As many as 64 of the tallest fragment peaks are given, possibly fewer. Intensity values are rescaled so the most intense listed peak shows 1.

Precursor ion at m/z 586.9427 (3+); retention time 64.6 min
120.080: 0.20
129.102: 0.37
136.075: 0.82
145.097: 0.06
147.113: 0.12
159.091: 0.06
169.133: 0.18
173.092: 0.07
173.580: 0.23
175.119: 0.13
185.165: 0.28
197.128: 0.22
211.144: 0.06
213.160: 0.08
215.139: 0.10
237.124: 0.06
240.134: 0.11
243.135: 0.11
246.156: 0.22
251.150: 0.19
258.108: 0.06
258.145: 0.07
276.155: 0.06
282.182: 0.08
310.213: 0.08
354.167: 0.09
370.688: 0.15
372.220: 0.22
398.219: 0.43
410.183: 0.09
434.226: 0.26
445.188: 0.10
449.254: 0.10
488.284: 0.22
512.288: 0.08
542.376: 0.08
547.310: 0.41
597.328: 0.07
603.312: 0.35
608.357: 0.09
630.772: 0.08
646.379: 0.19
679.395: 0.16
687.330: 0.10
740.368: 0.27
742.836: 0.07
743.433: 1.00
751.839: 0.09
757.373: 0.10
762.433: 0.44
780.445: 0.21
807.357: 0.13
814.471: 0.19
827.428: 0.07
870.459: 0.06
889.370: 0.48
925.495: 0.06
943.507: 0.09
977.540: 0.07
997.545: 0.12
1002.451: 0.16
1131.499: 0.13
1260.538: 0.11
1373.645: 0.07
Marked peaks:
- 175.12: y_1
- 246.16: y_2
- 488.28: y_4
- 603.31: y_5
- 740.37: y_6
- 370.69: y_6^2+
- 889.37: y_7
- 445.19: y_7^2+
- 1002.45: y_8
- 1131.50: y_9
- 1260.54: y_10
- 630.77: y_10^2+
- 751.84: y_12^2+
- 757.37: b_6
- 870.46: b_7
- 742.84: y_12-18^2+
- 807.36: y_13-17^2+
- 240.13: b_2-17
- 120.08: b_2-18^2+
First choice: KQELEEIC[Methylthio]HDLEAR (prob. 99%)
PTMs: methylthio (MMTS) blocking on C8; Elemental formula: C72H119N21O26S2; Monoisotopic mass: 1757.8077 Da; Intensity explained: 28%; Backbone bonds with an ion: 10 of 13; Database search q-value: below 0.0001; Protein match: Myosin-9 (Myh9, Q8VDD5); Protein's organism: Mus musculus; Measured neutral mass: 1757.806 Da
Probable second peptide in the scan: IHFPLATYAPVISAEK, 3+, precursor 586.33. Ions: y_1 147.11, b_2 251.15, y_2 276.16, b_3 398.22, y_4 434.23, y_5 547.31, b_5 608.36, y_6 646.38, b_6 679.40, y_7 743.43, b_7 780.45, y_8 814.47, b_8 943.51

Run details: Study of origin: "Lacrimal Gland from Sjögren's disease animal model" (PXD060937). This sample is of Mus musculus origin. The sample was digested using trypsin. Spectra were recorded on Orbitrap Fusion ETD using HCD fragmentation.